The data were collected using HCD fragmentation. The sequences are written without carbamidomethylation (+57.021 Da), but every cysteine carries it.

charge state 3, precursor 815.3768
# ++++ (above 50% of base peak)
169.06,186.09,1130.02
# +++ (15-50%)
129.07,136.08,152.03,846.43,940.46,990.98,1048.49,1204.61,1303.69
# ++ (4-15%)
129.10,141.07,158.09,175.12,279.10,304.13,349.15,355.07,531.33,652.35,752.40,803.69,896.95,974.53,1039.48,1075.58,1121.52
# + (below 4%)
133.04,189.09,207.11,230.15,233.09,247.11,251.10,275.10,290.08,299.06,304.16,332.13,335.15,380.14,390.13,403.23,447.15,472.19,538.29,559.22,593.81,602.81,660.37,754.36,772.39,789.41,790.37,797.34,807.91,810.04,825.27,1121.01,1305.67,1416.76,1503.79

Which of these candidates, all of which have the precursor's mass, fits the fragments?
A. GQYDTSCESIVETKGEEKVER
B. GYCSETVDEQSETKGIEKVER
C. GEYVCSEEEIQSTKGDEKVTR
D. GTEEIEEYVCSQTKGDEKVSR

A.

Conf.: firm, 99%
Marked peaks:
133.04	immonium C(cam)
136.08	immonium Y
158.09	a2
169.06	b2-NH3
175.12	y1
186.09	b2
189.09	int TS
230.15	int TK
251.10	int YD-CO
279.10	int YD
290.08	int CE
304.16	y2
332.13	b3-NH3
349.15	b3
380.14	int YDT
403.23	y3
447.15	b4-NH3
531.33	y4
538.29	y9^2+
593.81	y10-H2O^2+
602.81	y10^2+
652.35	y11^2+
660.37	y5
752.40	y13^2+
789.41	y6
846.43	y7
896.95	y15^2+
940.46	y16^2+
974.53	y8
990.98	y17^2+
1039.48	y18-H2O^2+
1048.49	y18^2+
1075.58	y9
1121.01	y19-H2O^2+
1130.02	y19^2+
1204.61	y10
1303.69	y11
1416.76	y12
1503.79	y13